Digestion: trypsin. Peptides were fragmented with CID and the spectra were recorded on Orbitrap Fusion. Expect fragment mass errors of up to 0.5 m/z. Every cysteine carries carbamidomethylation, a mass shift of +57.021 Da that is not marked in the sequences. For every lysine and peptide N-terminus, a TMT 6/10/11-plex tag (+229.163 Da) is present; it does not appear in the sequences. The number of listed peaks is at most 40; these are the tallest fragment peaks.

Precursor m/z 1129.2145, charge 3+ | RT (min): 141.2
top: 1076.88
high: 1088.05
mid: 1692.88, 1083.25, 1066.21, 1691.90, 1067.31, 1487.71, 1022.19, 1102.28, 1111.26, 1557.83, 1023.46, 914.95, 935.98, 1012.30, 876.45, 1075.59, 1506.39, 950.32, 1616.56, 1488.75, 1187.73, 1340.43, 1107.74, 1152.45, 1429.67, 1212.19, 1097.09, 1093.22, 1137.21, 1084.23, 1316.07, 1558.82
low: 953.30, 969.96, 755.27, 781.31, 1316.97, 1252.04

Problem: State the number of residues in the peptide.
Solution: The peptide is 25 residues long.

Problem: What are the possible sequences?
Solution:
#1 YSETATAIAYEQHGFFEQAQESYEK 99%

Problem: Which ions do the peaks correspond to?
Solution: 1088.05 = b17²⁺; 1083.25 = y7; 1066.21 = b8 or y7-NH3; 1487.71 = y10; 1023.46 = b16²⁺; 914.95 = y13²⁺; 1012.30 = y6; 876.45 = b14²⁺; 950.32 = b15²⁺; 1616.56 = y11-H2O; 1488.75 = y10 isotope; 1187.73 = b19²⁺; 1340.43 = y9; 1429.67 = b11; 1084.23 = y7 isotope; 1316.07 = b21²⁺; 953.30 = b7; 755.27 = y4; 781.31 = b5